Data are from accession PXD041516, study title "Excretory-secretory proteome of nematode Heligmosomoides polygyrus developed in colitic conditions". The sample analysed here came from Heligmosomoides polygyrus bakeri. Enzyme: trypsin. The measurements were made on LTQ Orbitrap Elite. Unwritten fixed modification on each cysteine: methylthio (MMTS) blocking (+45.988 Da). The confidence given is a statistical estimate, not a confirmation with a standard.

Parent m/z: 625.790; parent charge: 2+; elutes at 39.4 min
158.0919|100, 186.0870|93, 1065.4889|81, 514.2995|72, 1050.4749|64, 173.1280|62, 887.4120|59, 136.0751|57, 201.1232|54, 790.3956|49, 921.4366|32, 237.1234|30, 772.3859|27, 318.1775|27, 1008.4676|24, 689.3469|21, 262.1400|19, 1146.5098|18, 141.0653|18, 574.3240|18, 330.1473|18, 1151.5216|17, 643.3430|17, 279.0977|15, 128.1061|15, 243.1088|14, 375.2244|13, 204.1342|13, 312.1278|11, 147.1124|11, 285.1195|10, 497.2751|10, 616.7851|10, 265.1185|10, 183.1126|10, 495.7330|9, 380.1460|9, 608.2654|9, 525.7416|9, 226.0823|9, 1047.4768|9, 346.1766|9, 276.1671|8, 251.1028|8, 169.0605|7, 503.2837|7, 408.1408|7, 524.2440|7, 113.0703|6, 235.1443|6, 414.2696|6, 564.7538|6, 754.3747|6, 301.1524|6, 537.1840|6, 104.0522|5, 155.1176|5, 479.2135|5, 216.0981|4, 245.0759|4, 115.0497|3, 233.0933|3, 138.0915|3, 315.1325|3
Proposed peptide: NAGSMTDAQIDK
Match confidence: confident, 99%
Mods: none
Theoretical neutral mass: 1249.5609 Da
Cleavages seen: 10 of 11
Species: Heligmosomoides polygyrus
Observed mass: 1249.565 Da
Residues the ladder does not order: N1-A2
Peaks accounted for: 158.0919 [a2] | 186.0870 [b2] | 1065.4889 [y10] | 790.3956 [y7] | 921.4366 [y8] | 772.3859 [y7-H2O] | 1008.4676 [y9] | 689.3469 [y6] | 262.1400 [y2] | 574.3240 [y5] | 243.1088 [b3] | 375.2244 [y3] | 312.1278 [b4-H2O] | 147.1124 [y1] | 616.7851 [precursor-H2O²⁺] | 495.7330 [y9-H2O²⁺] | 226.0823 [b3-NH3] | 1047.4768 [y10-H2O] | 169.0605 [b2-NH3] | 503.2837 [y4] | 524.2440 [y10-H2O²⁺] | 104.0522 [imm. M] | 216.0981 [int AGS] | 233.0933 [int MT] | 315.1325 [int DAQ]